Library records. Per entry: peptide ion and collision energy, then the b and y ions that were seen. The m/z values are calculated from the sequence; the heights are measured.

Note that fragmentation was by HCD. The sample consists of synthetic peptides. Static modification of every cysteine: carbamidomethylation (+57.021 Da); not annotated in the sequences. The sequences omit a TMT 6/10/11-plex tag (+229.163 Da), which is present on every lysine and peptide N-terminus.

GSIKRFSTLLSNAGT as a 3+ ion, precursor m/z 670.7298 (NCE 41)
120.066	100	y_1
177.087	47	y_2
248.124	3	y_3
287.192	10	b_1
374.224	10	b_2
422.786	14	b_4(2+)
487.308	5	b_3
500.837	14	b_5(2+)
574.371	7	b_6(2+)
617.887	8	b_7(2+)
668.411	56	b_8(2+)
724.953	92	b_9(2+)
781.495	56	b_10(2+)
825.011	51	b_11(2+)
882.033	92	b_12(2+)
917.551	5	b_13(2+)
1448.899	3	b_9

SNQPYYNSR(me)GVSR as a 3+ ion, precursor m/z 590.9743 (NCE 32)
175.119	29	y_1
262.151	4	y_2
317.202	7	b_1
338.198	7	y_6(2+)
418.241	22	y_4
431.245	15	b_2
476.752	4	y_8(2+)
558.283	4	y_9(2+)
559.304	100	b_3
606.810	25	y_10(2+)
670.839	10	y_11(2+)
677.341	5	b_9(2+)
727.860	14	y_12(2+)
755.386	10	b_11(2+)
798.902	39	b_12(2+)
819.420	24	b_5
982.483	7	b_6

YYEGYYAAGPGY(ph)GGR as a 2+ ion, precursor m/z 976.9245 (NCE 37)
175.119	31	y_1
232.140	10	y_2
289.162	14	y_3
393.234	100	b_1
532.192	5	y_4
556.297	44	b_2
589.213	3	y_5
685.339	51	b_3
686.266	35	y_6
742.361	39	b_4
743.287	46	y_7
814.324	32	y_8
885.361	32	y_9
905.424	61	b_5
1048.425	24	y_10
1068.488	47	b_6
1139.525	44	b_7
1210.562	26	b_8
1267.583	18	b_9
1268.510	37	y_12
1397.552	7	y_13
1560.615	15	y_14